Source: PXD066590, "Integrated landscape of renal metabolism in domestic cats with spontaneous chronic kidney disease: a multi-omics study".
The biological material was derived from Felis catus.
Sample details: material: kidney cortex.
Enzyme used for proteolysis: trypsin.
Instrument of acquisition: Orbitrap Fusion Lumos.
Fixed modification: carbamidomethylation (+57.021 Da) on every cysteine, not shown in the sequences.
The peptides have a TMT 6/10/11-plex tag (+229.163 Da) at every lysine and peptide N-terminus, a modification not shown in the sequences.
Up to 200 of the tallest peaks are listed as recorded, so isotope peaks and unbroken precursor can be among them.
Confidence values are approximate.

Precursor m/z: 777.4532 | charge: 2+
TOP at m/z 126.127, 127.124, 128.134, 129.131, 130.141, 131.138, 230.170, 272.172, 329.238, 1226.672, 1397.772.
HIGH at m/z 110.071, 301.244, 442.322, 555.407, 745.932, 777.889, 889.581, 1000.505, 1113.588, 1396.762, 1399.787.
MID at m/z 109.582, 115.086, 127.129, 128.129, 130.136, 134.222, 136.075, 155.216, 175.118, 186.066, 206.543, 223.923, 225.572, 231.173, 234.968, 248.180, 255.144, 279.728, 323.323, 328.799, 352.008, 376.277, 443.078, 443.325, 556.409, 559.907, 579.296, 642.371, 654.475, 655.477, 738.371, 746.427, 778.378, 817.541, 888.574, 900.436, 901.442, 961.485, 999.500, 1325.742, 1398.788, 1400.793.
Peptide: VLIVYAHQEPR
Probability: 0.99
Next best: n/a
PTMs: only the fixed ones; Molecular formula: C69[13C]4H117N18[15N]O18; Calculated monoisotopic mass: 1552.8929 Da; Mass error: -0.6 ppm; Bonds covered: 8 of 10
Ions assigned:
110.071: imm. H
126.127: reporter
127.124: reporter
127.129: reporter
128.129: reporter
128.134: reporter
129.131: reporter
130.136: reporter
130.141: reporter
131.138: reporter
136.075: imm. Y
175.118: y(1)
230.170: whole tag
231.173: whole tag+i
255.144: y(2)-NH3
272.172: y(2)
301.244: a(1)
329.238: b(1)
442.322: b(2)
443.325: b(2)+i
555.407: b(3)
556.409: b(3)+i
654.475: b(4)
817.541: b(5)
888.574: b(6)
900.436: y(7)
999.500: y(8)